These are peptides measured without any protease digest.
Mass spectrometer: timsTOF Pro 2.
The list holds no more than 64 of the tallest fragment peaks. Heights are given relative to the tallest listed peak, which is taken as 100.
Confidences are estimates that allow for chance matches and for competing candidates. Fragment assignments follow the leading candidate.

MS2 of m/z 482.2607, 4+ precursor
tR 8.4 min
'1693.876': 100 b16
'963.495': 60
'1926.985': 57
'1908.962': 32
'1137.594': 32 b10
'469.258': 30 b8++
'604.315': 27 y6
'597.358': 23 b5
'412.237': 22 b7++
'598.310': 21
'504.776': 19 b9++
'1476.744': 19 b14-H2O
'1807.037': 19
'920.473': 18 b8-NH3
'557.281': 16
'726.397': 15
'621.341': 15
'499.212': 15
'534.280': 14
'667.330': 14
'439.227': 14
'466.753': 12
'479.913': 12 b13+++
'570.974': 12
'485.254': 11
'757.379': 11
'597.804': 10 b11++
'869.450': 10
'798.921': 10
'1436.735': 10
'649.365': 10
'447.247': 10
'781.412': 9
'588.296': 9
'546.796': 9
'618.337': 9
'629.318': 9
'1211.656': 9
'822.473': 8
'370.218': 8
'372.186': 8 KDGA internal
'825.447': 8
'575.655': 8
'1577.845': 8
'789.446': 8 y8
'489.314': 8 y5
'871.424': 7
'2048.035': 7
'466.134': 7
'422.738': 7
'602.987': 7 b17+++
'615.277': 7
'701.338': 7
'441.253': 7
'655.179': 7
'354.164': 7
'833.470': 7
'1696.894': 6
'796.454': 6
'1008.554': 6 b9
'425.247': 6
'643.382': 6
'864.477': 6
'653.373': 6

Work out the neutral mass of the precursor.
Result 1925.014 Da; calc: (m/z − 1.00728) × 4.

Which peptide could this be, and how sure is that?
PKRKSPENAEGKDGAKLT
Reliability: 99%

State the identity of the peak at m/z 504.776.
m/z: 504.776 | Ion: b9++ | Description: the first 9 residues (PKRKSPENA), charge 2+

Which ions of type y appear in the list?
y5, y6 and y8.

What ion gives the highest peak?
The m/z 1693.876 peak is b16, meaning the first 16 residues (PKRKSPENAEGKDGAK), charge 1+.

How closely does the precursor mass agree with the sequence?
Error -10.0 ppm vs. calculated m/z 482.2655.